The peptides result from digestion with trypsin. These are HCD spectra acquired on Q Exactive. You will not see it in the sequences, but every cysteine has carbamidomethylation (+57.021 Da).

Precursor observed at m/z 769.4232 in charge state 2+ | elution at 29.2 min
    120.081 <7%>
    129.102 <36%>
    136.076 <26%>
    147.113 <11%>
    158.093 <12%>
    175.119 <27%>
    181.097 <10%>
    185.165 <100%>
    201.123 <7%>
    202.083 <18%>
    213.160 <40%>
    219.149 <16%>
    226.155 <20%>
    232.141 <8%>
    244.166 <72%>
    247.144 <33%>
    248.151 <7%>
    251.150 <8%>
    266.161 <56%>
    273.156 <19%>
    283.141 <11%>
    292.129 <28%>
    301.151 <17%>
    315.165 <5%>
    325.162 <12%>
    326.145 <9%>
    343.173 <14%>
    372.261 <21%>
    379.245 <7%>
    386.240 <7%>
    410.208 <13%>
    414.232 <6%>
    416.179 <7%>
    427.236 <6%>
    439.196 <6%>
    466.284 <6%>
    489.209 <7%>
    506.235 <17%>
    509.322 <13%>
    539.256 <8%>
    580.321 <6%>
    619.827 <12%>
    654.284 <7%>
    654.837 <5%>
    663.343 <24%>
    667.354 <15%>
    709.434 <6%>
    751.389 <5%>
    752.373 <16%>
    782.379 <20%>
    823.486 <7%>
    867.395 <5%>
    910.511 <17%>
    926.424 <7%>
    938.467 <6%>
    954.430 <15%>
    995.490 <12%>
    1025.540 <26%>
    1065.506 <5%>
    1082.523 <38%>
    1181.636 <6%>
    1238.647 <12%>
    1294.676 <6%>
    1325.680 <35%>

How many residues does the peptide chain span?
A total of 15 residues.

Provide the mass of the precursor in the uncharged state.
By the relation M = (m/z − 1.00728) × 2, M is 1536.832 Da.

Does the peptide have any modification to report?
No.

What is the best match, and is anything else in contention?
VLSGGVDSNSLHKPK - confident

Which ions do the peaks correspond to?
185.17 -> a2, 244.17 -> y2, 213.16 -> b2, 129.10 -> y1-H2O, 1325.68 -> y13, 1025.54 -> y9, 663.34 -> y13(2+), 372.26 -> y3, 226.16 -> y2-H2O, 202.08 -> internal SGG, 301.15 -> internal SGGV, 910.51 -> y8, 509.32 -> y4, 619.83 -> y12(2+), 1238.65 -> y12, 147.11 -> y1, 823.49 -> y7, 416.18 -> internal VDSN, 379.25 -> internal LHK, 386.24 -> a5, 414.23 -> b5, 709.43 -> y6, 1294.68 -> b13, 1181.64 -> y11, 315.17 -> internal NSL, 654.84 -> y13-NH3(2+)

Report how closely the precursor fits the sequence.
Expected m/z 769.4203; deviation +3.8 ppm.

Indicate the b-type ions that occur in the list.
b2, b5 and b13.